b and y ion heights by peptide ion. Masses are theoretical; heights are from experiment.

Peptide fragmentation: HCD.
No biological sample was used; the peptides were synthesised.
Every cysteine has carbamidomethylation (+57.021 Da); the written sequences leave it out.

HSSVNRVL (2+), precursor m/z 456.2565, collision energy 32
132.102 5 y1
225.098 30 b2
231.170 1 y2
312.130 1 b3
341.175 5 b6^2
387.271 2 y3
390.709 10 b7^2
411.199 2 b4
501.314 6 y4
525.242 1 b5
600.383 8 y5
687.415 50 y6
774.447 100 y7

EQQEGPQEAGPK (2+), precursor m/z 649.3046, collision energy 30
244.166 7 y2
258.108 33 b2
301.187 23 y3
372.224 16 y4
392.203 5 y8^2
501.267 8 y5
520.754 5 y10^2
726.378 49 y7
783.400 100 y8
912.442 53 y9
1040.501 28 y10

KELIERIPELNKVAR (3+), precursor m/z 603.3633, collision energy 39
175.119 94 y1
246.156 20 y2
258.145 14 b2
294.185 2 y5^2
345.224 22 y3
371.229 12 b3
385.232 8 b6^2
463.775 12 y8^2
473.319 18 y4
484.313 8 b4
587.362 24 y5
598.367 31 y10^2
613.356 4 b5
662.888 26 y11^2
700.446 31 y6
719.430 43 y12^2
769.457 6 b6
775.972 100 y13^2
829.489 10 y7
840.494 96 y14^2
926.542 84 y8
1039.626 20 y9
1108.636 4 b9
1335.763 4 b11